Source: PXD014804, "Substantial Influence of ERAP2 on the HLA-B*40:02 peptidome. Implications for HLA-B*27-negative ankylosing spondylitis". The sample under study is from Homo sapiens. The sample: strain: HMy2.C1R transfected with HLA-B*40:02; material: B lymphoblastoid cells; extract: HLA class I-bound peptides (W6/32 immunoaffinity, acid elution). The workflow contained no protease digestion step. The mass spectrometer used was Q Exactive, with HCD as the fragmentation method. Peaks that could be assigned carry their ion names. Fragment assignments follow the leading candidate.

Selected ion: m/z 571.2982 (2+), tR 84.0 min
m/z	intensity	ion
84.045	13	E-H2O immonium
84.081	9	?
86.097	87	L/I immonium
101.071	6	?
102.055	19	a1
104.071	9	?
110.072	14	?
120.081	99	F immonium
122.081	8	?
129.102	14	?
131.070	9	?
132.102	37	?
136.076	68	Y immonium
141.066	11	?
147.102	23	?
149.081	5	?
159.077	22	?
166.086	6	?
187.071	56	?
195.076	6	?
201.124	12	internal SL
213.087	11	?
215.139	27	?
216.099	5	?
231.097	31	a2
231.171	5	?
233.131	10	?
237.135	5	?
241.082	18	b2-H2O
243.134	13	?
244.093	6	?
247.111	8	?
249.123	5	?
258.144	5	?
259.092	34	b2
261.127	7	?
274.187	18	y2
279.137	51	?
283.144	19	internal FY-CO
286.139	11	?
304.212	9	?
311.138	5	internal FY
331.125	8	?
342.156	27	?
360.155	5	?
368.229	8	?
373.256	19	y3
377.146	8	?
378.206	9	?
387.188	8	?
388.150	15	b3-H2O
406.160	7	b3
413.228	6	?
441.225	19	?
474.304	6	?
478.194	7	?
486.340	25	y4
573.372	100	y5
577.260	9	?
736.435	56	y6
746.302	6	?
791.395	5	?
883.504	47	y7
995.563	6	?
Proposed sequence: EEFYSLVRV
Reliability: near certain, 99%
Molecular formula: C53H80N12O16 | Monoisotopic mass: 1140.5815 Da | Cleavages seen: 6 of 8 | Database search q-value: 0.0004 | Protein: Protein Jade-3 (JADE3, Q92613) | Protein positions: 405-413 | Species: Homo sapiens | Observed mass: 1140.582 Da | Order taken from the database: R8-V9